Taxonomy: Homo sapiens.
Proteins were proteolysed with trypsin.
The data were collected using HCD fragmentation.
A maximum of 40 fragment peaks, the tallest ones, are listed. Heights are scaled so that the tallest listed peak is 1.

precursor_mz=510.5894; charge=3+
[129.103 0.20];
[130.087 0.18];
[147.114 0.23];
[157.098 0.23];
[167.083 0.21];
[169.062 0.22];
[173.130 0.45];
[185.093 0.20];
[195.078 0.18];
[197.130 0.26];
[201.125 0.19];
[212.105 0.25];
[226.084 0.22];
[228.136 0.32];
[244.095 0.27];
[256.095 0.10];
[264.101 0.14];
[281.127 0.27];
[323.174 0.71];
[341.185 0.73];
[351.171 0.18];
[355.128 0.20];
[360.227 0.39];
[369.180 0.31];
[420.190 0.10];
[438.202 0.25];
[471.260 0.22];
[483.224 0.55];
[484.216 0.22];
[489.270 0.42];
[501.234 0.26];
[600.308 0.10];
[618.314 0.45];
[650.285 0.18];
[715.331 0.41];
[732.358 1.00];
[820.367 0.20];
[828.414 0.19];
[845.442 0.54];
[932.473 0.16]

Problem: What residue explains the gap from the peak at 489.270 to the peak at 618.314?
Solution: Observed 129.044, residue mass 129.043, matched to glutamate (E).

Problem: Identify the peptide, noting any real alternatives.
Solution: EGSLNPSLNEENVK
Assignment confidence: 0.99

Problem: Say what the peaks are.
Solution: 732.36 (y6+) | 483.22 (b5-H2O+) | 845.44 (y7+) | 618.31 (y5+) | 173.13 (internal-SL-CO) | 489.27 (y4+) | 715.33 (y6-NH3+) | 360.23 (y3+) | 228.14 (internal-LN) | 369.18 (b4-H2O+) | 244.10 (internal-NE) | 501.23 (b5+) | 212.11 (internal-NP) | 157.10 (internal-PS-CO) | 147.11 (y1+) | 226.08 (internal-NE-H2O) | 471.26 (y4-H2O+) | 169.06 (b2-H2O+) | 167.08 (internal-PS-H2O) | 129.10 (y1-H2O+) | 185.09 (internal-PS) | 828.41 (y7-NH3+) | 201.13 (internal-SL) | 130.09 (y1-NH3+) | 932.47 (y8+) | 256.10 (b3-H2O+) | 600.31 (y5-H2O+)

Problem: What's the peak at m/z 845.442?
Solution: What appears at m/z 845.442 is y7+, namely the last 7 residues (LNEENVK), charge 1+.

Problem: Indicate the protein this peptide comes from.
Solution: Coiled-coil domain-containing protein 180 (CCDC180, Q9P1Z9), residues 745 to 758.